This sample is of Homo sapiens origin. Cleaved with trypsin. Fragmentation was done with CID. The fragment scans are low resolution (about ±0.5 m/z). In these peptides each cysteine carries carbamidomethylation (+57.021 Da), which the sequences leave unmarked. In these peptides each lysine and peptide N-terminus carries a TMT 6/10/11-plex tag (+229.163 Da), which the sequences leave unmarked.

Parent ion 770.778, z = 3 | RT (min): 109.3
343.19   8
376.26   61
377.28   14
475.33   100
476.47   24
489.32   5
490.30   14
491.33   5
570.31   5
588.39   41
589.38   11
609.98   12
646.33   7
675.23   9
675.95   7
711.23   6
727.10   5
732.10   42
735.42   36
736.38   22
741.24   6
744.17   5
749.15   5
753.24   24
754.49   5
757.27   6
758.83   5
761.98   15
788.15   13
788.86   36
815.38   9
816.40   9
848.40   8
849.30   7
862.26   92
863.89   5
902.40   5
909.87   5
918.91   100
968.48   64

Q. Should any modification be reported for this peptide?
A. None.

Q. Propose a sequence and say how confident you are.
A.
1. IFPDLSSNDMLLFIVK (0.99)

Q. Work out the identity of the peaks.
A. y_2+ at 475.33, b_14++ at 918.91, b_13++ or y_13++ at 862.26, b_15++ at 968.48, y_1+ at 376.26, b_11++ at 732.10, y_3+ at 588.39, b_12++ at 788.86, y_4+ at 735.42, y_2+ iso1 at 476.47, y_4+ iso1 at 736.38, b_2+ at 490.30, y_1+ iso1 at 377.28, b_9++ at 609.98, y_3+ iso1 at 589.38, b_5+ at 815.38, b_10++ at 675.23, y_5+ at 848.40, b_1+ at 343.19, b_2+ iso1 at 491.33

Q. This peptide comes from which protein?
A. Coiled-coil and C2 domain-containing protein 1A (CC2D1A, Q6P1N0), residues 648 to 663.

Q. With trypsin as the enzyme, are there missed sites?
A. No.